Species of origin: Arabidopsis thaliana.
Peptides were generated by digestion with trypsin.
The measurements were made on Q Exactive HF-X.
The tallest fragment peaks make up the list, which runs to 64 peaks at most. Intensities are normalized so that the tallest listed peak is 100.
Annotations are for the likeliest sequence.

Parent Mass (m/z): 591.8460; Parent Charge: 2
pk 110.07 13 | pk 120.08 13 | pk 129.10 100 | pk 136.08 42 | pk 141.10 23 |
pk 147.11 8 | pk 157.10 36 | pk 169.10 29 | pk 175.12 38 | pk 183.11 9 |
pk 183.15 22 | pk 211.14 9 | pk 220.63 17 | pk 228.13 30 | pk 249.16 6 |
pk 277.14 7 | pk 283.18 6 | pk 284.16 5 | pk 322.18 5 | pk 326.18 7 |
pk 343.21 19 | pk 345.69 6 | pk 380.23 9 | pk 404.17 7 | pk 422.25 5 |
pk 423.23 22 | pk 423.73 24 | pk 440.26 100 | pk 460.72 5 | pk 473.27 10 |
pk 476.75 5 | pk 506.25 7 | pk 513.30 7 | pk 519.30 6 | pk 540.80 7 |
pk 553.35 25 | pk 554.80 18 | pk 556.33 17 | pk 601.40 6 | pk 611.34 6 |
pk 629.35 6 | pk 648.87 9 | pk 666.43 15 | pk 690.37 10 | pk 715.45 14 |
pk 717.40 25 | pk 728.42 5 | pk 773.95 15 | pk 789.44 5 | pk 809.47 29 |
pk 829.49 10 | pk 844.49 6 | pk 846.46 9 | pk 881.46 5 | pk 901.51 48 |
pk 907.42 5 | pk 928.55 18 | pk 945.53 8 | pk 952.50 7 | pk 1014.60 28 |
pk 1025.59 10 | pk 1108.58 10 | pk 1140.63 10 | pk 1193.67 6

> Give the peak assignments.
175.12  y1 +R
601.40  y5
715.45  y6 +N
844.49  y7 +Q[+0.9840]
901.51  y8 +G
1014.60  y9 +L
556.33  y10 2+ +P
169.10  b2 +AP
141.10  a2

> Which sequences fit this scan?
{"APLGQ[+0.9840]NTVLLR": 0.95}

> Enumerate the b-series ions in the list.
b2.

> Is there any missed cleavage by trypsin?
Missed cleavages: none.

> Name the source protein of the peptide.
Large ribosomal subunit protein eL18y (RPL18B, P42791), residues 129 to 139; the same sequence is also encoded elsewhere (other genes: 4).

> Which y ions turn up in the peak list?
y1, y5, y6, y7, y8, y9 and y10.